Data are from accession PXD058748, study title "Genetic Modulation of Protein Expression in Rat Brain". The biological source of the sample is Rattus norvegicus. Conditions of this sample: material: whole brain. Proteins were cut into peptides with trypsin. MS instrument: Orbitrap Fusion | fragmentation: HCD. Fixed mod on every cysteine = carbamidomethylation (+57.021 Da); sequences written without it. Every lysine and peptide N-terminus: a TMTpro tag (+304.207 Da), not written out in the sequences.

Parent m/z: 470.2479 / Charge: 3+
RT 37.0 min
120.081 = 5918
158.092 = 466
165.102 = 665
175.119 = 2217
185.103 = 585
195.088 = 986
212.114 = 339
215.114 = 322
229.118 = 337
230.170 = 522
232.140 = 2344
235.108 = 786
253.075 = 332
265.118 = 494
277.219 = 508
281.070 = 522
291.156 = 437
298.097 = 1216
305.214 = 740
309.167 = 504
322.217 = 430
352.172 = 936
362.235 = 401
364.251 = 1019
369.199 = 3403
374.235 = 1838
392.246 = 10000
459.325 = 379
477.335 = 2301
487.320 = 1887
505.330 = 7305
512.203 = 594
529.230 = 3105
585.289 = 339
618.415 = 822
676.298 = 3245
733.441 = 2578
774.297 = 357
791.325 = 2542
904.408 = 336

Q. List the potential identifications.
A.
- SLIDFCHGR, probability 99%

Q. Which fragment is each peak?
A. immonium F (120.081) | y1-17 (158.092) | y1 (175.119) | y3^2 (185.103) | internal HG (195.088) | y2-17 (215.114) | internal ID (229.118) | y2 (232.140) | y4^2 (265.118) | internal CH (298.097) | cleaved tag (305.214) | y3-17 (352.172) | a1 (364.251) | y3 (369.199) | b1 (392.246) | a2 (477.335) | b2-18 (487.320) | b2 (505.330) | y4-17 (512.203) | y4 (529.230) | b3 (618.415) | y5 (676.298) | b4 (733.441) | y6-17 (774.297) | y6 (791.325) | y7 (904.408)

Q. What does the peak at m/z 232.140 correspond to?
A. Peak m/z 232.140 -> y2: the last 2 residues (GR), charge 1+.

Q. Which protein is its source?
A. 1,5-anhydro-D-fructose reductase (Akr1e2, Q5U1Y4), residues 186 to 194 (other genes whose proteins hold it: 1).